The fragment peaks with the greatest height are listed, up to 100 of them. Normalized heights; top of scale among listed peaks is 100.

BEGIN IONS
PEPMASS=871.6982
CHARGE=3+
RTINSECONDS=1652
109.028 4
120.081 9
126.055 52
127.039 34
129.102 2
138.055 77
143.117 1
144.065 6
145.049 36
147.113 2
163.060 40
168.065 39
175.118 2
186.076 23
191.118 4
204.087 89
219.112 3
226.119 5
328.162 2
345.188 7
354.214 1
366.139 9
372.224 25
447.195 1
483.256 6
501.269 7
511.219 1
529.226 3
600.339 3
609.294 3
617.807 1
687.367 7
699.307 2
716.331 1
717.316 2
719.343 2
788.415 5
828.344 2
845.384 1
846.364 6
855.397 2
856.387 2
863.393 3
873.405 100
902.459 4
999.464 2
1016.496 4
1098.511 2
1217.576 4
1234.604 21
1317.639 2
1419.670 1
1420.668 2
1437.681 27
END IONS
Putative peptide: FANNTSVEPQK, carrying an N-glycan of composition HexNAc2Hex6 (+1378.476 Da) at an undetermined site
Estimated probability: 90%
Measured neutral mass: 2612.073 Da
Peaks accounted for:
| m/z | ion |
|---|---|
| 147.113 | y1 |
| 372.224 | y3 |
| 501.269 | y4 |
| 600.339 | y5 |
| 687.367 | y6 |
| 788.415 | y7 |
| 902.459 | y8 |
| 1016.496 | y9 |
| 219.112 | b2 |
| 447.195 | b4 |
| 863.393 | b8 |
| 129.102 | y1-H2O |
| 354.214 | y3-H2O |
| 483.256 | y4-H2O |
| 999.464 | y9-NH3 |
| 716.331 | b7-H2O |
| 717.316 | b7-NH3 |
| 845.384 | b8-H2O |
| 846.364 | b8-NH3 |
| 191.118 | a2 |
| 138.055 | HexNAc fragment oxonium |
| 144.065 | HexNAc fragment oxonium |
| 168.065 | HexNAc-2H2O oxonium |
| 186.076 | HexNAc-H2O oxonium |
| 204.087 | HexNAc oxonium |
| 366.139 | HexHexNAc oxonium |
| 617.807 | Y0++ |
| 719.343 | Y1++ |
| 1234.604 | Y0 |
| 1437.681 | Y1 |
| 226.119 | internal PQ |
| 120.081 | imm(F) |

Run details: The sample was sourced from Mus musculus. Digest: trypsin. Instrument | LTQ Orbitrap Velos.